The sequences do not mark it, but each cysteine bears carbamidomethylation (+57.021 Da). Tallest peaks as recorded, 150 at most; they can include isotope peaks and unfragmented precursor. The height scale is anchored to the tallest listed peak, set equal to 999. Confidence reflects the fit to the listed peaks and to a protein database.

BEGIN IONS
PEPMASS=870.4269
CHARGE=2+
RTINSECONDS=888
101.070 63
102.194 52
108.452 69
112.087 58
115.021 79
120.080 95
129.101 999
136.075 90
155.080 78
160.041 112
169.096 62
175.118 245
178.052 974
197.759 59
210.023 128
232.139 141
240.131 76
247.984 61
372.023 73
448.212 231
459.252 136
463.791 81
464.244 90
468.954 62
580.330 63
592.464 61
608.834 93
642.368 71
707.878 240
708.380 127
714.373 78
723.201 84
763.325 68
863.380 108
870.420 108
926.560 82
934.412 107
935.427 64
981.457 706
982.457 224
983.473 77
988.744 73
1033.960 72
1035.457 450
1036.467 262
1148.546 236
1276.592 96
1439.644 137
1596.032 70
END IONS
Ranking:
1. ATKYQITATAQDSEGR (prob. 0.99)
Formula: C72H118N22O28
Monoisotopic mass: 1738.8486 Da
Error: -5.4 ppm
Share of listed intensity explained: 30%
Bond coverage: 8 of 15
Organism: Streptomyces coelicolor
Precursor neutral mass: 1738.839 Da
Stretches of unproven order: A1-Y4, T9-D12, S13-E14
Annotation: 1035.457 [y10], 1036.467 [y10 13C], 175.118 [y1], 1148.546 [y11], 448.212 [y4], 232.139 [y2], 863.380 [y8], 870.420 [precursor++], 934.412 [y9], 1276.592 [y12], 136.075 [immonium Y], 464.244 [b4], 155.080 [b2-H2O], 101.070 [immonium Q], 112.087 [immonium R-NH3]

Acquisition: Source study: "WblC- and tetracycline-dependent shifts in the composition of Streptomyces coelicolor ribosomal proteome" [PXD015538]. The sample was taken from Streptomyces coelicolor A3(2). The sample: strain: A3(2); material: 70S ribosome fraction; genotype: wild type; treatment: untreated. Enzyme used for proteolysis: trypsin. Note that the data were acquired on Q Exactive with HCD fragmentation.